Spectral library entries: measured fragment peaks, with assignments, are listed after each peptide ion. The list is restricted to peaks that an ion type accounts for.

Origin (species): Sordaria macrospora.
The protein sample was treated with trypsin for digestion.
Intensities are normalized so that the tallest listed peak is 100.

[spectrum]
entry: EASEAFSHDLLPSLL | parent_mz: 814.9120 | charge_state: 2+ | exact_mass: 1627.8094
m/e, abundance, Ion
120.081, 12, immonium F
132.102, 6, y1
173.092, 3, a2
183.076, 5, b2-H2O
201.087, 6, b2
245.186, 36, y2
270.109, 4, b3-H2O
280.165, 51, int(LPS-H2O)
288.118, 5, b3
298.176, 40, int(LPS)
332.217, 7, y3
411.261, 7, y4-H2O
429.270, 100, y4
453.206, 6, int(SHDL)
479.262, 6, int(HDLL)
542.353, 3, y5
859.354, 5, b8
956.371, 23, b9-H2O
974.383, 44, b9
1059.467, 12, a10
1069.457, 28, b10-H2O
1087.471, 50, b10
1182.541, 12, b11-H2O
1200.551, 44, b11
Confidence: 98%